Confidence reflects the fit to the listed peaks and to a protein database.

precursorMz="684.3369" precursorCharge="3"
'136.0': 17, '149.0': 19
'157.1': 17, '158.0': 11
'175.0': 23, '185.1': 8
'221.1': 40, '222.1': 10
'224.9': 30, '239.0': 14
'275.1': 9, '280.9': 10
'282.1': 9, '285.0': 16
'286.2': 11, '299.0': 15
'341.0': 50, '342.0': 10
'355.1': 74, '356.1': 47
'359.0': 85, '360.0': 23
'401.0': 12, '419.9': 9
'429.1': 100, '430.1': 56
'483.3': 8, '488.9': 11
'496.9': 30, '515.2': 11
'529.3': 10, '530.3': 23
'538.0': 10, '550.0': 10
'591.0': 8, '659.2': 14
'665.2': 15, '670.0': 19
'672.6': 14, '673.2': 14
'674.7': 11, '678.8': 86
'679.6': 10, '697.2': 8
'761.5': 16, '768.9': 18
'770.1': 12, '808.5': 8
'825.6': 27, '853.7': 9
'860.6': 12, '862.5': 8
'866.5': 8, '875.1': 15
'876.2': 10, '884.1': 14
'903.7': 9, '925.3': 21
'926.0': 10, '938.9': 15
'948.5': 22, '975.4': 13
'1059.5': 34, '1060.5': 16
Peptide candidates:
  RQTEGTYRPSSEEQVGAR [very strong]
Modifications: none
Formula: C83H135N29O32
Precursor mass error: +3.0 ppm
Share of listed intensity explained: 26%
Bonds covered: 9 of 17
From protein: Crumbs cell polarity complex component 3 (CRB3, A0A4X1VQQ4)
Measured neutral mass: 2049.989 Da
Residues the ladder does not order: R1-Q2, T3-E4, G5-T6, Y7-R8, P9-E12, V15-G16
Matched peaks:
136.0 → immonium Y
157.1 → y1-H2O+
175.0 → y1+
285.0 → b2+
496.9 → b8++
515.2 → b4+
530.3 → y5+ or y10++
659.2 → y6+
673.2 → b6+
697.2 → b12++
761.5 → b13++
768.9 → y14++
808.5 → a7+
825.6 → b14++
884.1 → y16++
903.7 → b16++
938.9 → b17++ or y17-H2O++
975.4 → b8-NH3+
1059.5 → y10+
1060.5 → y10+ isotope

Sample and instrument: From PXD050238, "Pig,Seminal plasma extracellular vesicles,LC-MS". The sample was obtained from Sus scrofa domesticus. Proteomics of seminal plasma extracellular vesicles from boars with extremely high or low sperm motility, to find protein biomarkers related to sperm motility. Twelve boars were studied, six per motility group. The sample: strain: Yorkshire; material: seminal plasma extracellular vesicles; extract: ultracentrifugation-isolated vesicles, urea lysis, FASP trypsin digest. Proteins were digested with trypsin. Fragment spectra were generated by HCD and measured on Orbitrap Fusion. Fragment masses are of low resolution, good to about 0.5 m/z.